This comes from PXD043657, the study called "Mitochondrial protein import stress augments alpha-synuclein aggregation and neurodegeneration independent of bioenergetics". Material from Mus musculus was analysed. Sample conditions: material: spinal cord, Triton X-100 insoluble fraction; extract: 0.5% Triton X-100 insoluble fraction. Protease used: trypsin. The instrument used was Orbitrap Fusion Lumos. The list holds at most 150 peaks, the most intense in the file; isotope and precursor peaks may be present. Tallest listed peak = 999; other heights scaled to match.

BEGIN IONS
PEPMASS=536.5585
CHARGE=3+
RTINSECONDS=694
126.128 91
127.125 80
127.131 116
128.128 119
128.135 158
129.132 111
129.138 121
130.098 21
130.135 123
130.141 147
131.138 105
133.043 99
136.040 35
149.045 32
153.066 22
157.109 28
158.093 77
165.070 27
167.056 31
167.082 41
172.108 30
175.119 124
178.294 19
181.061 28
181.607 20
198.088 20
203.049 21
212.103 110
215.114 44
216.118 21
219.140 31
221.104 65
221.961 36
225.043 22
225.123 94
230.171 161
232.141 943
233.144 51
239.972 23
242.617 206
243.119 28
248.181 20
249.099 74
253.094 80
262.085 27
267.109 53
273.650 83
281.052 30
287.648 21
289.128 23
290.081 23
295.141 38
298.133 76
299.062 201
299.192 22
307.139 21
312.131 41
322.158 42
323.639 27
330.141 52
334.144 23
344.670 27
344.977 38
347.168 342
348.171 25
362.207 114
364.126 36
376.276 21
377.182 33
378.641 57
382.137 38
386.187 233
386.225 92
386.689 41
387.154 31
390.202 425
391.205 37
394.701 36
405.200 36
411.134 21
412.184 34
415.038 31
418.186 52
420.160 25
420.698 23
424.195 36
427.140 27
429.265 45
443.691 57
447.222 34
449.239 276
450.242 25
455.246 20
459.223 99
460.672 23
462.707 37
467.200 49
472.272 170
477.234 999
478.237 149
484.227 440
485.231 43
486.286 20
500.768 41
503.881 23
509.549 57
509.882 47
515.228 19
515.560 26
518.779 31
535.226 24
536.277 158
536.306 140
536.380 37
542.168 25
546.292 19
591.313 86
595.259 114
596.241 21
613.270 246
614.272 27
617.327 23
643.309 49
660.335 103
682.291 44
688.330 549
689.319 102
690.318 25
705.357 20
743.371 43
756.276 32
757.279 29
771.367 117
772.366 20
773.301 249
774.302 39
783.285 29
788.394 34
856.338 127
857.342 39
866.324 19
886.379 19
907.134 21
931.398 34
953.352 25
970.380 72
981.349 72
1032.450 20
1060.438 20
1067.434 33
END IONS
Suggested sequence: [TMT6plex]-C[Carbamidomethyl]SPNM[Oxidation]C[Carbamidomethyl]EHDGR (confident)
Calculated mass: 1606.6489 Da; Precursor mass error: +2.9 ppm; Intensity explained: 71%; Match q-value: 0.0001; Protein: Contactin-associated protein 1 (Cntnap1, O54991); Taxon: Mus musculus; Measured neutral mass: 1606.654 Da; Order not fixed by the main ion series: P3-N4
Matched peaks: [(175.119, "y1"), (232.141, "y2"), (347.168, "y3"), (484.227, "y4"), (242.617, "y4²⁺"), (613.270, "y5"), (307.139, "y5²⁺"), (773.301, "y6"), (387.154, "y6²⁺"), (460.672, "y7²⁺"), (390.202, "b1"), (477.234, "b2"), (688.330, "b4"), (157.109, "y1-H2O"), (158.093, "y1-NH3"), (215.114, "y2-NH3"), (330.141, "y3-NH3"), (467.200, "y4-NH3"), (595.259, "y5-H2O"), (596.241, "y5-NH3"), (298.133, "y5-H2O²⁺"), (756.276, "y6-NH3"), (378.641, "y6-NH3²⁺"), (856.338, "y7-CH4SO"), (970.380, "y8-CH4SO"), (1067.434, "y9-CH4SO"), (459.223, "b2-H2O"), (771.367, "b5-CH4SO"), (931.398, "b6-CH4SO"), (1060.438, "b7-CH4SO"), (362.207, "a1"), (449.239, "a2"), (546.292, "a3"), (660.335, "a4"), (515.228, "precursor-CH4SO³⁺"), (212.103, "internal PN"), (249.099, "internal EH-H2O"), (253.094, "internal HD"), (262.085, "internal NM[Oxidation]"), (267.109, "internal EH"), (290.081, "internal C[Carbamidomethyl]E"), (364.126, "internal EHD-H2O"), (382.137, "internal EHD"), (427.140, "internal C[Carbamidomethyl]EH"), (542.168, "internal C[Carbamidomethyl]EHD"), (133.043, "imm C(cam)"), (230.171, "whole tag"), (126.128, "tag reporter"), (127.125, "tag reporter"), (127.131, "tag reporter"), (128.128, "tag reporter"), (128.135, "tag reporter"), (129.132, "tag reporter"), (129.138, "tag reporter"), (130.135, "tag reporter"), (130.141, "tag reporter"), (131.138, "tag reporter"), (233.144, "y2 iso1"), (243.119, "y4²⁺ iso1"), (348.171, "y3 iso1"), (391.205, "b1 iso1"), (450.242, "a2 iso1"), (478.237, "b2 iso1"), (485.231, "y4 iso1"), (515.560, "precursor-CH4SO³⁺ iso1"), (614.272, "y5 iso1"), (757.279, "y6-NH3 iso1"), (772.366, "b5-CH4SO iso1"), (774.302, "y6 iso1"), (857.342, "y7-CH4SO iso1")]